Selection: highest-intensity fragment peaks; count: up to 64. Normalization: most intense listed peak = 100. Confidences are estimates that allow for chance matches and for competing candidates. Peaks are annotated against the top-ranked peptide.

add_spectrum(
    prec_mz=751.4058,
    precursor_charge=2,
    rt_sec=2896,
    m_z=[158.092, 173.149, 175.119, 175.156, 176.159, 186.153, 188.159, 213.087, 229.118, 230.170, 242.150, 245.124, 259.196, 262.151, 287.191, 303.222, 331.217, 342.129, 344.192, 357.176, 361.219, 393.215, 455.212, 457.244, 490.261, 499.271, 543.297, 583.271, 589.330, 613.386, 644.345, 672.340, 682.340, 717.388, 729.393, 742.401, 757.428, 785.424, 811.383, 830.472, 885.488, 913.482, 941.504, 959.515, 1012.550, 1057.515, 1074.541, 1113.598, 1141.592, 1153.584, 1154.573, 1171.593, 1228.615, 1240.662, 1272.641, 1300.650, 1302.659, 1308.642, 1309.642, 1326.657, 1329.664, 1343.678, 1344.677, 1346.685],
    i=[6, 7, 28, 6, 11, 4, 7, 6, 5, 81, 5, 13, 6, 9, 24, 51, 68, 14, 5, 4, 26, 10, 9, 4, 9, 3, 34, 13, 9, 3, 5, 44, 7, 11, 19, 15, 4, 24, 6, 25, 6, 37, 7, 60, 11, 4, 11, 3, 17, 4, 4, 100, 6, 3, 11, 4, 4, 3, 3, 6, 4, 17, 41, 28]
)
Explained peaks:
- 175.119: y1
- 262.151: y2
- 361.219: y3
- 490.261: y4
- 589.330: y5
- 717.388: y6
- 830.472: y7
- 959.515: y8
- 1074.541: y9
- 1171.593: y10
- 331.217: b1
- 543.297: b3
- 672.340: b4
- 785.424: b5
- 913.482: b6
- 1012.550: b7
- 1141.592: b8
- 1240.662: b9
- 158.092: y1-NH3
- 245.124: y2-NH3
- 344.192: y3-NH3
- 941.504: y8-H2O
- 1057.515: y9-NH3
- 1153.584: y10-H2O
- 1154.573: y10-NH3
- 303.222: a1
- 644.345: a4
- 757.428: a5
- 885.488: a6
- 1113.598: a8
- 742.401: parent-H2O++
- 213.087: int(PD)
- 229.118: int(VE)
- 242.150: int(LQ)
- 342.129: int(PDE)
- 357.176: int(QVE)
- 455.212: int(PDEL)
- 583.271: int(PDELQ)
- 682.340: int(PDELQV)
- 230.170: tag ion
First choice: [+229.1629]-TPDELQVEVSR - 0.99
Modified residues: a TMT 6/10/11-plex tag on the N-terminus | Chemical formula: C61[13C]4H109N16[15N]O23 | Calculated mass: 1500.7987 Da | Bonds covered: 10 of 10 | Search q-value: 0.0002 | Taxon: Drosophila melanogaster | Precursor neutral mass: 1500.797 Da | Stretches of unproven order: none

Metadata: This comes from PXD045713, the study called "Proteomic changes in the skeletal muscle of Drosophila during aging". Material from Drosophila melanogaster was analysed. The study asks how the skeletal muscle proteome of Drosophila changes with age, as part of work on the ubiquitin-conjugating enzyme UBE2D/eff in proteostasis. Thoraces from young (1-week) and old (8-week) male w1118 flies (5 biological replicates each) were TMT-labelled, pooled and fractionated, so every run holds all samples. Experimental condition: run type: fraction series; strain: w1118; material: thorax (skeletal muscle), male; mixed conditions: age 1 week and 8 weeks; fraction: 1. For digestion, trypsin was used. Instrument: Orbitrap Fusion; fragmentation: HCD.